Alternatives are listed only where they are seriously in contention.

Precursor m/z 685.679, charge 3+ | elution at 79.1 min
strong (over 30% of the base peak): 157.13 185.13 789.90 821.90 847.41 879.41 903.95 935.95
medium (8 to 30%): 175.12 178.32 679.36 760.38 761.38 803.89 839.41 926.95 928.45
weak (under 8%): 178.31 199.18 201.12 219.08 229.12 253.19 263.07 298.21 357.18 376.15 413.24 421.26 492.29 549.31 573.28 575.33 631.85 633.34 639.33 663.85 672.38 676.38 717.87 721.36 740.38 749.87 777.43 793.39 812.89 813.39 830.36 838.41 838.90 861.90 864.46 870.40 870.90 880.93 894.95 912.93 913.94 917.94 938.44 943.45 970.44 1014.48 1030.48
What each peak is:
175.12  y1
421.26  y3
492.29  y4
639.33  y5
740.38  y6
928.45  y8
663.85  y11^2
721.36  y12^2
749.87  y13^2
793.39  y14^2
821.90  y15^2
879.41  y16^2
935.95  y17^2
185.13  b2
298.21  b3
413.24  b4
1014.48  b10
575.33  y5-CH4SO
676.38  y6-CH4SO
777.43  y7-CH4SO
864.46  y8-CH4SO
631.85  y11-CH4SO^2
717.87  y13-CH4SO^2
761.38  y14-CH4SO^2
789.90  y15-CH4SO^2
812.89  y15-H2O^2
813.39  y15-NH3^2
847.41  y16-CH4SO^2
870.40  y16-H2O^2
870.90  y16-NH3^2
903.95  y17-CH4SO^2
926.95  y17-H2O^2
157.13  a2
201.12  internal-IS
219.08  internal-M[+15.9949]A
229.12  internal-LD
Candidates:
* AILDGSGDREISTTM[+15.9949]AFVR, firm
Molecular formula: C86H143N25O31S
Matched intensity: 84%
Cleavages seen: 14 of 18
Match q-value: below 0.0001
Residues whose order the peaks leave open: A1-I2, R9-E10, S12-T13, F17-V18

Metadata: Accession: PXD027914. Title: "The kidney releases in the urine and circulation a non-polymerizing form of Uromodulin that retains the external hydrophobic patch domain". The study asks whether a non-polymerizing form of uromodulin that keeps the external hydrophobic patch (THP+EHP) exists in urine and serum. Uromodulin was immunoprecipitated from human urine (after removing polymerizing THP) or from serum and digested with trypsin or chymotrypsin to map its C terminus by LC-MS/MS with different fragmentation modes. Sample conditions: organism: Homo sapiens; method: Orbitrap Fusion Lumos, trypsin digest, EThcD. Digestion was done with trypsin. Fragmented using HCD.